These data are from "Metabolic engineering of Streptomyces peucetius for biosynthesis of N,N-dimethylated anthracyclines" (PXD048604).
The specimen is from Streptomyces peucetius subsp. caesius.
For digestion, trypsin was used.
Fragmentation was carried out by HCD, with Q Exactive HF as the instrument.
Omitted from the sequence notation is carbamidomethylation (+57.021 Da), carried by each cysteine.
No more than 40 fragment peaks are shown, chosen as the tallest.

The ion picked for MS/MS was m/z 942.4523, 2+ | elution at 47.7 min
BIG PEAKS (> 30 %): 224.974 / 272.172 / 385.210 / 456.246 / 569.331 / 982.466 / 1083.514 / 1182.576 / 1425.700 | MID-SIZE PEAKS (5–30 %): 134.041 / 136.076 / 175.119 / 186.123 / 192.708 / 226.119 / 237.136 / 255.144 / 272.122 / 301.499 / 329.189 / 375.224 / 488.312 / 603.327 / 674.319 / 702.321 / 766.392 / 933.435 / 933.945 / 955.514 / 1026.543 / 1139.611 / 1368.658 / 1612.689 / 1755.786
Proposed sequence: KGSGEGWVTSEYSMLPR (0.99)
Modifications: none | Formula: C82H126N22O27S | Precursor error: +0.9 ppm | Bond coverage: 10 of 16 | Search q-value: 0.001 | Taxon: Streptomyces peucetius | Neutral mass: 1882.890 Da | Order not shown by the fragments: S3-G6, S10-E11, S13-L15
Identified fragments: 136.076 -> immonium Y; 175.119 -> y1+; 186.123 -> b2+; 255.144 -> b3-H2O+; 272.172 -> y2+; 603.327 -> y5+; 702.321 -> b7+; 766.392 -> y6+; 933.435 -> prec-H2O++; 933.945 -> prec-NH3++; 982.466 -> y8+; 1083.514 -> y9+; 1182.576 -> y10+; 1368.658 -> y11+; 1755.786 -> y16+